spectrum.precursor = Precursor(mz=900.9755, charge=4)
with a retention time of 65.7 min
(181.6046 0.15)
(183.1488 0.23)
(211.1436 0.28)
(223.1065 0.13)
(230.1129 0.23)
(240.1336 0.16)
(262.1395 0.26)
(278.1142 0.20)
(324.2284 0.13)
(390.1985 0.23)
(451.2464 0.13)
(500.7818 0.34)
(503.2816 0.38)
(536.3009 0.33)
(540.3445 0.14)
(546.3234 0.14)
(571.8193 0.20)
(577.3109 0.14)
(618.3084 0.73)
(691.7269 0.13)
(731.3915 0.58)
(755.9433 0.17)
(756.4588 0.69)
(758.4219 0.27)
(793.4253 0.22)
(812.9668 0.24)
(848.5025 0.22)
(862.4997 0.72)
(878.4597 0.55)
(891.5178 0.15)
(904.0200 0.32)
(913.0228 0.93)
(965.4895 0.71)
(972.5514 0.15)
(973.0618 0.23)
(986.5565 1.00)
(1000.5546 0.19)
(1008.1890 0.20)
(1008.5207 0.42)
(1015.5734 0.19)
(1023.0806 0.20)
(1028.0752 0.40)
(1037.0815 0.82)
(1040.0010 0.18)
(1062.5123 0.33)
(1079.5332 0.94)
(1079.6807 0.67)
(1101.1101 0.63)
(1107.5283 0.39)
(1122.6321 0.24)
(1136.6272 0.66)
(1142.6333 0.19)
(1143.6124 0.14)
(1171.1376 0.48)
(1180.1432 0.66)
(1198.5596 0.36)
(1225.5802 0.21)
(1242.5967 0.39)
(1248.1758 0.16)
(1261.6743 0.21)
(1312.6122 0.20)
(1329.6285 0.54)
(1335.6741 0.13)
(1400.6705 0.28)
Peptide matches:
1. TAQIRPYAVAAVLRNVTFTQASYNSFIDLQDK: 99%
Mods: none | Calculated mass: 3599.8736 Da | Bond coverage: 21 of 31 | Species: Drosophila melanogaster | Specificity: one end was not made by the enzyme
Assignments: y2 at 262.1395, y3 at 390.1985, y4 at 503.2816, y5 at 618.3084, y6 at 731.3915, y7 at 878.4597, y8 at 965.4895, y9 at 1079.5332, y10 at 1242.5967, y11 at 1329.6285, y12 at 1400.6705, b8++ at 451.2464, b9 at 1000.5546, b9++ at 500.7818, b10++ at 536.3009, b11 at 1142.6333, b11++ at 571.8193, b14++ at 755.9433, b15++ at 812.9668, b16++ at 862.4997, b17++ at 913.0228, b18++ at 986.5565, b19++ at 1037.0815, b19+++ at 691.7269, b20++ at 1101.1101, b21++ at 1136.6272, b22++ at 1180.1432, b23++ at 1261.6743, y9-NH3 at 1062.5123, y10-NH3 at 1225.5802, y11-NH3 at 1312.6122, b17-H2O++ at 904.0200, b19-H2O++ at 1028.0752, b22-H2O++ at 1171.1376, int TQ at 230.1129, int YN at 278.1142

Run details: The sample originates from Drosophila melanogaster. Sample details: material: ovary; extract: streptavidin-enriched biotinylated peptides. Proteins were proteolysed with trypsin. Acquisition: HCD on Orbitrap Eclipse.